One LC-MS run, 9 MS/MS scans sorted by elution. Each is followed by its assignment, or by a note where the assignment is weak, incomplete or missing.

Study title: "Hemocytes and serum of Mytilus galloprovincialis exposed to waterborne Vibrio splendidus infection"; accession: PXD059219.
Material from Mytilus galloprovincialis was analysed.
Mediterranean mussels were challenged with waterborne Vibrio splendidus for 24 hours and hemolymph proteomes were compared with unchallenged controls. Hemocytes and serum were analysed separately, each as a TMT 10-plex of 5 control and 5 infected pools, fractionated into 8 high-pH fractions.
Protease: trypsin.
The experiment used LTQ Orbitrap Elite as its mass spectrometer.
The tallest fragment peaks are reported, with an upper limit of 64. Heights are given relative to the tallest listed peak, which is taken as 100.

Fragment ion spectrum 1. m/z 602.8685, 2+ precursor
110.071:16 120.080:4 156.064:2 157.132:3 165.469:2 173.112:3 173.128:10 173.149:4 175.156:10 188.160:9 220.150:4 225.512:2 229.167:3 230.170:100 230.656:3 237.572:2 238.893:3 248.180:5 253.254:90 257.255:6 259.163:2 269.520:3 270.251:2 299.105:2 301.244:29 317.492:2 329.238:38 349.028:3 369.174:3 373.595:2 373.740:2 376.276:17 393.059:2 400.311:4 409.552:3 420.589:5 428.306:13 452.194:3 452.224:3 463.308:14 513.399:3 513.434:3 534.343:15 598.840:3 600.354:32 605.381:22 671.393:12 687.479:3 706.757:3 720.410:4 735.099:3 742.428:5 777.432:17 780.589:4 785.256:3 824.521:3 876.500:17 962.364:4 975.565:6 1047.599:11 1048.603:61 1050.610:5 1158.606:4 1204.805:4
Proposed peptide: (+229.16)-VVGDAASK(+229.16) 0.99
Modified residues: a TMT 6/10/11-plex tag on the N-terminus and a TMT 6/10/11-plex tag on K8
Precursor mass error: -0.4 ppm
Residues the ladder does not order: none
Peaks accounted for:
| m/z | ion |
|---|---|
| 230.170 | tag ion |
| 329.238 | b1 |
| 600.354 | b4 |
| 301.244 | a1 |
| 605.381 | y4 |
| 876.500 | y7 |
| 777.432 | y6 |
| 376.276 | y1 |
| 534.343 | y3 |
| 463.308 | y2 |
| 428.306 | b2 |
| 671.393 | b5 |
| 742.428 | b6 |
| 400.311 | a2 |
| 720.410 | y5 |

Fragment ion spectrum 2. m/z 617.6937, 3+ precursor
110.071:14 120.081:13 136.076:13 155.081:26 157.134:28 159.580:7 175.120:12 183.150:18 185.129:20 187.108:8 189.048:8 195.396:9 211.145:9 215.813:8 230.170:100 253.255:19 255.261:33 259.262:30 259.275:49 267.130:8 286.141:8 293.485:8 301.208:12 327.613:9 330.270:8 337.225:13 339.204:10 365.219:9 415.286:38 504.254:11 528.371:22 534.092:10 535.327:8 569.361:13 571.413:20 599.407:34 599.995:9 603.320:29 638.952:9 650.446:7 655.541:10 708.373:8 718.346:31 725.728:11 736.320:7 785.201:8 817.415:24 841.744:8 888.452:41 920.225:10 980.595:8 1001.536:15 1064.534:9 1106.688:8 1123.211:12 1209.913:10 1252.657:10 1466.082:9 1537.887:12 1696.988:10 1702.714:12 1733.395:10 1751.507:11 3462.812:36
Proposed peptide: ALGK(+229.16)PGPLAVDVQNSR 0.99
Modified residues: a TMT 6/10/11-plex tag on K4
Precursor mass error: +0.9 ppm
Residues the ladder does not order: A1-L2, G3-K4, P5-P7, Q13-S15
Peaks accounted for:
| m/z | ion |
|---|---|
| 230.170 | tag ion |
| 888.452 | y8 |
| 599.407 | b4 |
| 718.346 | y6 |
| 603.320 | y5 |
| 157.134 | a2 |
| 817.415 | y7 |
| 528.371 | internal-LGK(+229.16) |
| 571.413 | a4 |
| 185.129 | b2 |
| 1001.536 | y9 |
| 569.361 | internal-GK(+229.16)PG |
| 175.120 | y1 |
| 504.254 | y4 |
| 339.204 | internal-GPLA |
| 1252.657 | y12 |
| 365.219 | internal-PGPL |
| 286.141 | internal-AVD |
| 535.327 | internal-PGPLAV |

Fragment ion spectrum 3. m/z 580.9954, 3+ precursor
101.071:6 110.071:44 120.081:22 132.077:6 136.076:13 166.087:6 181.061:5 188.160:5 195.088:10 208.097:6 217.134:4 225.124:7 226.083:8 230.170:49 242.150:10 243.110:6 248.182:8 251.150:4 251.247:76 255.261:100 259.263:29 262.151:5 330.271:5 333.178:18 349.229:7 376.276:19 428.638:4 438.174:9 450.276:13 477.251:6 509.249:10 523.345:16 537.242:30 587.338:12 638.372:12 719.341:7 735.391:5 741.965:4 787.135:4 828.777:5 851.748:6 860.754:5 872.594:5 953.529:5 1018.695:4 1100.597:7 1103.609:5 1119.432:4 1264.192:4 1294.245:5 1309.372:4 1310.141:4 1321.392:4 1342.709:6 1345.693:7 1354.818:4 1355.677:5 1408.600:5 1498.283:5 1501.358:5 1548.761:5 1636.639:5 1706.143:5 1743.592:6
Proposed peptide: IQNQFDK(+229.16)DFK(+229.16) 0.70
Peaks accounted for:
| m/z | ion |
|---|---|
| 230.170 | tag ion |
| 120.081 | immonium F |
| 376.276 | y1 |
| 523.345 | y2 |
| 638.372 | y3 |
| 242.150 | b2 |
| 225.124 | b2-NH3 |
| 101.071 | immonium Q |
| 1103.609 | b7 |

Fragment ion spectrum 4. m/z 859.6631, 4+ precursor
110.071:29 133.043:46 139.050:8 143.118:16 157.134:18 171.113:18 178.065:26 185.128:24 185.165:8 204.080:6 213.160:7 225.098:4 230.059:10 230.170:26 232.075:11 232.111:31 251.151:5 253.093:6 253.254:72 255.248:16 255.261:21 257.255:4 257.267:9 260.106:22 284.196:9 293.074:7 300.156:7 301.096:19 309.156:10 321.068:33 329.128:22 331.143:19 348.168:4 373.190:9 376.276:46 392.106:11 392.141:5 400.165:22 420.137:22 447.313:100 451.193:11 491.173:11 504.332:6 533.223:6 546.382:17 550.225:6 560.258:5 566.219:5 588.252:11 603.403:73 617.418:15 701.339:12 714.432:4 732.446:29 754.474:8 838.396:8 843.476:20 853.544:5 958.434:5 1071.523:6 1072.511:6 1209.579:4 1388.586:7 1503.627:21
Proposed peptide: VAC(+57.02)C(+57.02)VIALADPTHDHLHSFNSDDQEGVAK(+229.16) 0.90
Modified residues: carbamidomethylation on C3, carbamidomethylation on C4 and a TMT 6/10/11-plex tag on K29
Precursor mass error: +1.4 ppm
Residues the ladder does not order: V1-A2, V5-Q24
Peaks accounted for:
| m/z | ion |
|---|---|
| 447.313 | y2 |
| 603.403 | y4 |
| 376.276 | y1 |
| 133.043 | immonium C(cam) |
| 110.071 | immonium H |
| 732.446 | y5 |
| 230.170 | tag ion |
| 420.137 | internal-C(+57.02)C(+57.02)V |
| 843.476 | y6-NH3 |
| 331.143 | b3 |
| 171.113 | b2 |
| 546.382 | y3 |
| 143.118 | a2 |
| 701.339 | internal-PTHDHL |
| 588.252 | internal-PTHDH |
| 392.106 | internal-AC(+57.02)C(+57.02) |
| 451.193 | internal-DPTH |
| 491.173 | b4 |
| 284.196 | internal-VIA |
| 373.190 | internal-C(+57.02)VI |
| 300.156 | internal-LAD |
| 533.223 | internal-C(+57.02)C(+57.02)VI |
| 714.432 | y5-H2O |

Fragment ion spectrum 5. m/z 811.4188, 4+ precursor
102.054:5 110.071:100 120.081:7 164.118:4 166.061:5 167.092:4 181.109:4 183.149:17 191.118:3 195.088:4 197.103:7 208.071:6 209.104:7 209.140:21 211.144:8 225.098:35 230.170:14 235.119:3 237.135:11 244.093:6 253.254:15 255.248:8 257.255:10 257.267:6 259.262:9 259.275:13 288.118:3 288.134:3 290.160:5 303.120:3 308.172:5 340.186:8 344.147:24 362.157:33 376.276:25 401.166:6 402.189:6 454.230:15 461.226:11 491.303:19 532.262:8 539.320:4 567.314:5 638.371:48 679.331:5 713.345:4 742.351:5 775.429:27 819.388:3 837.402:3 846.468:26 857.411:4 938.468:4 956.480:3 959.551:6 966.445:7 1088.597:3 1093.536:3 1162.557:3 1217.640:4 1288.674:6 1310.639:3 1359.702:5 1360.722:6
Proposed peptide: SHHVAFSAELTHPIENIAAEEIAHFDK(+229.16) 0.99
Modified residues: a TMT 6/10/11-plex tag on K27
Precursor mass error: +3.1 ppm
Residues the ladder does not order: S1-H2, S7-A8, L10-I17
Peaks accounted for:
| m/z | ion |
|---|---|
| 110.071 | immonium H |
| 638.371 | y3 |
| 225.098 | b2 |
| 362.157 | b3 |
| 775.429 | y4 |
| 846.468 | y5 |
| 376.276 | y1 |
| 344.147 | b3-H2O |
| 209.140 | internal-HV-CO |
| 491.303 | y2 |
| 183.149 | internal-PI-CO |
| 454.230 | internal-PIEN |
| 230.170 | tag ion |
| 237.135 | internal-HV |
| 461.226 | b4 |
| 211.144 | internal-PI |
| 532.262 | b5 |
| 340.186 | internal-PIE |
| 197.103 | a2 |
| 120.081 | immonium F |
| 966.445 | b9 |
| 209.104 | internal-AH |
| 959.551 | y6 |
| 401.166 | internal-AAEE |
| 1288.674 | y9 |
| 244.093 | internal-EN |
| 1359.702 | y10 |
| 102.054 | immonium E |
| 308.172 | internal-HVA |
| 679.331 | b6 |
| 567.314 | internal-PIENI |
| 1217.640 | y8 |
| 181.109 | internal-AH-CO |
| 1088.597 | y7 |
| 1162.557 | b11-H2O |
| 288.118 | internal-SAE |
| 819.388 | b8-H2O |
| 235.119 | internal-HP |
| 837.402 | b8 |

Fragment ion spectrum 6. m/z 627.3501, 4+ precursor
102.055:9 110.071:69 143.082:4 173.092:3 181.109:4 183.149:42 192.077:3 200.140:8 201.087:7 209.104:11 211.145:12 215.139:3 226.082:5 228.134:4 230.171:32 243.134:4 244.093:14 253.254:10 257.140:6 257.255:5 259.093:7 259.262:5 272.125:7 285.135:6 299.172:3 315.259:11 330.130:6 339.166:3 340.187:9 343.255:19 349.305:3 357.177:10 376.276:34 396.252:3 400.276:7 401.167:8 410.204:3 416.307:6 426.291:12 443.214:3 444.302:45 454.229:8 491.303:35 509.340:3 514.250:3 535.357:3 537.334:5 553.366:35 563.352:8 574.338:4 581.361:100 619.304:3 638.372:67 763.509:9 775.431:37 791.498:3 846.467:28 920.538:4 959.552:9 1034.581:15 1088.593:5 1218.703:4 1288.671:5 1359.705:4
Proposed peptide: (+229.16)-LTHPIENIAAEEIAHFDK(+229.16) 0.99
Modified residues: a TMT 6/10/11-plex tag on the N-terminus and a TMT 6/10/11-plex tag on K18
Precursor mass error: +3.2 ppm
Residues the ladder does not order: P4-I5, A10-E11
Peaks accounted for:
| m/z | ion |
|---|---|
| 581.361 | b3 |
| 110.071 | immonium H |
| 638.372 | y3 |
| 444.302 | b2 |
| 183.149 | internal-PI-CO |
| 775.431 | y4 |
| 553.366 | a3 |
| 491.303 | y2 |
| 376.276 | y1 |
| 230.171 | tag ion |
| 846.467 | y5 |
| 343.255 | b1 |
| 1034.581 | b7 |
| 244.093 | internal-EN |
| 211.145 | internal-PI |
| 426.291 | b2-H2O |
| 315.259 | a1 |
| 209.104 | internal-AH |
| 357.177 | internal-IEN |
| 340.187 | internal-PIE |
| 959.552 | y6 |
| 102.055 | immonium E |
| 401.167 | internal-AAEE |
| 454.229 | internal-PIEN |
| 563.352 | b3-H2O |
| 200.140 | internal-NI-CO |
| 272.125 | internal-AAE |
| 201.087 | internal-AE |
| 259.093 | internal-EE |
| 285.135 | internal-HF |
| 257.140 | internal-HF-CO |
| 416.307 | a2 |
| 330.130 | internal-AEE |
| 1088.593 | y7 |
| 1288.671 | y9 |
| 226.082 | internal-EN-H2O |
| 181.109 | internal-AH-CO |
| 1359.705 | y10 |
| 143.082 | internal-AA |
| 243.134 | internal-IE |
| 228.134 | internal-NI |
| 1218.703 | b9 |
| 920.538 | b6 |
| 574.338 | b8++ |
| 215.139 | internal-IE-CO |
| 173.092 | internal-AE-CO |
| 299.172 | internal-NIA |
| 791.498 | b5 |
| 396.252 | b5++ |
| 443.214 | internal-AEEI |
| 339.166 | internal-IEN-H2O |

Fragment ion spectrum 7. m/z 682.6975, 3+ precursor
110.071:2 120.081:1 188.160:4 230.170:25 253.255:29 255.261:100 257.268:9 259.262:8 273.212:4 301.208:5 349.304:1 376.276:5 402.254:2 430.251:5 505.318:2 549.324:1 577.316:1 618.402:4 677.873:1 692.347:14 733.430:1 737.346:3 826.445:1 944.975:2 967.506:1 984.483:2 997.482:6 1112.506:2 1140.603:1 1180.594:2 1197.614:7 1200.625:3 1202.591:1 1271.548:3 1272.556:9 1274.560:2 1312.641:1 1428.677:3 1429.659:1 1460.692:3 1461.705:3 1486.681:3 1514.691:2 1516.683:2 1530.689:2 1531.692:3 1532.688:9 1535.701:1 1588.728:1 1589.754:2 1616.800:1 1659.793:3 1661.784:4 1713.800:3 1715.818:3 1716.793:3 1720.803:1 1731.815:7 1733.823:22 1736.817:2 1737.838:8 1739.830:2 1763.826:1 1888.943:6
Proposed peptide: (+229.16)-AEFDLTSLNADLEK(+229.16) and a sodium ion in place of a proton (+21.982 Da), position not fixed by the fragments 0.40
Peaks accounted for:
| m/z | ion |
|---|---|
| 230.170 | tag ion |
| 692.347 | b4 |
| 376.276 | y1 |
| 430.251 | b2 |
| 301.208 | b1 |
| 618.402 | y3 |
| 273.212 | a1 |
| 1428.677 | b11 |
| 402.254 | a2 |
| 505.318 | y2 |
| 577.316 | b3 |
| 1140.603 | y8 |
| 120.081 | immonium F |
| 549.324 | a3 |
| 826.445 | y5 |
| 677.873 | y10++ |

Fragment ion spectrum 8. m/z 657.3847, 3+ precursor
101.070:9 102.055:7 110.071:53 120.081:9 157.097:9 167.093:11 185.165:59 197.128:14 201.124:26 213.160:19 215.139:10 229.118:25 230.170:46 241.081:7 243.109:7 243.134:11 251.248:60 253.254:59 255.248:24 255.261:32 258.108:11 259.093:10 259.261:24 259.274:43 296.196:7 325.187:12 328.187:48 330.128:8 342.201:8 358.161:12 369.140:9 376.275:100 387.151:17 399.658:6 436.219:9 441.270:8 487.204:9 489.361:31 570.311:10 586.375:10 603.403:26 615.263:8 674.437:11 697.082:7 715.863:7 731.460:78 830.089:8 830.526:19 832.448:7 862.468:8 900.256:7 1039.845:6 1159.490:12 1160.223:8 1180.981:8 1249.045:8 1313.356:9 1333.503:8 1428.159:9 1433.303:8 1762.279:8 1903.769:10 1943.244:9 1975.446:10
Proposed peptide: VIDLEEQLTVVGANIK(+229.16) 0.99
Modified residues: a TMT 6/10/11-plex tag on K16
Precursor mass error: +1.2 ppm
Residues the ladder does not order: V1-I2, E6-V10
Peaks accounted for:
| m/z | ion |
|---|---|
| 376.275 | y1 |
| 731.460 | y5 |
| 185.165 | a2 |
| 328.187 | b3 |
| 230.170 | tag ion |
| 489.361 | y2 |
| 603.403 | y3 |
| 213.160 | b2 |
| 830.526 | y6 |
| 387.151 | internal-EEQ |
| 358.161 | internal-DLE |
| 674.437 | y4 |
| 570.311 | b5 |
| 586.375 | y3-NH3 |
| 487.204 | internal-DLEE |
| 101.070 | immonium Q |
| 369.140 | internal-EEQ-H2O |
| 441.270 | b4 |
| 342.201 | internal-IDL |
| 102.055 | immonium E |
| 243.109 | internal-GAN |

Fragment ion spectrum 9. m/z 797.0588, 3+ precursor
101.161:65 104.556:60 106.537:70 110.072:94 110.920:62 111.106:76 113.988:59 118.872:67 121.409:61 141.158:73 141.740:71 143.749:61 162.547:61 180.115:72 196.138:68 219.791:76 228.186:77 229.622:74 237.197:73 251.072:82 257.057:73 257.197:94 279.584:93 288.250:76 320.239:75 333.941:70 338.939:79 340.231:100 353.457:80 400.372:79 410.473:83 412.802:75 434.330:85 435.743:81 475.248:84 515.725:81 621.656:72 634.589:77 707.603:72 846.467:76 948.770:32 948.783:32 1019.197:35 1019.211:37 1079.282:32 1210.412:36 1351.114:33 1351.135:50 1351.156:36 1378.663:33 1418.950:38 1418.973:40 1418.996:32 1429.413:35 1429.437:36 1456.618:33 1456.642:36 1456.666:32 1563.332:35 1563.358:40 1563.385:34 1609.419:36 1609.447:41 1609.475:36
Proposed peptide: (+229.16)-TGGGNIYGGRYSYM(+15.99)SGYLLN selected as M+1 0.60
Peaks accounted for: none